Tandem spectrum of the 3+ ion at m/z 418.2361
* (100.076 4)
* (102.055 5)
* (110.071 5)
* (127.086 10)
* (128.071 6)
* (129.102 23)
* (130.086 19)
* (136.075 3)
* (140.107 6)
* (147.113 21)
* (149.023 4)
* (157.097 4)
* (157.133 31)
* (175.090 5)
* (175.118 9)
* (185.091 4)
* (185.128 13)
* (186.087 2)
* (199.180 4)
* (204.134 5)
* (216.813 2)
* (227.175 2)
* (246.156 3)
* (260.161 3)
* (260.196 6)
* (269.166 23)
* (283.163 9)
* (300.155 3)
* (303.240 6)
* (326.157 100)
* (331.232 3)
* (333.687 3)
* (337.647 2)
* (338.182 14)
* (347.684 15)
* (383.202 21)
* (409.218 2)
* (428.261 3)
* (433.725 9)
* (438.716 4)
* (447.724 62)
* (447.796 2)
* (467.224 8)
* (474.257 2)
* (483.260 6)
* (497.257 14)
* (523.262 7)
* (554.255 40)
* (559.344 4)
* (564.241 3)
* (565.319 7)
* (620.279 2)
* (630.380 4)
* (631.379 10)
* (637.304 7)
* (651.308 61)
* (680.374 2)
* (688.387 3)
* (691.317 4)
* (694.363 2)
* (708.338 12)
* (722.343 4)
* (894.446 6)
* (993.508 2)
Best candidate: RK[Propionyl]SHEAEVLK [80%]
Annotation: 147.113 y1 +K; 260.196 y2 +L; 559.344 y5 +AEV; 688.387 y6 +E; 428.261 b3 +RK[Propionyl]S; 565.319 b4 +H; 283.163 b4++; 694.363 b5 +E; 347.684 b5++; 383.202 b6++ +A; 894.446 b7 +E; 447.724 b7++; 993.508 b8 +V; 497.257 b8++; 129.102 y1-H2O; 130.086 y1-NH3; 438.716 b7-H2O++; 300.155 AEV internal; 409.218 K[Propionyl]SH internal; 102.055 Imm-E; 110.071 Imm-H

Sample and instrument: The sample derives from Homo sapiens. Recorded for this sample: strain: U2OS; material: cells (histone gel bands from total extract). The protease used was trypsin. Note that the data were acquired on Q Exactive HF with HCD fragmentation.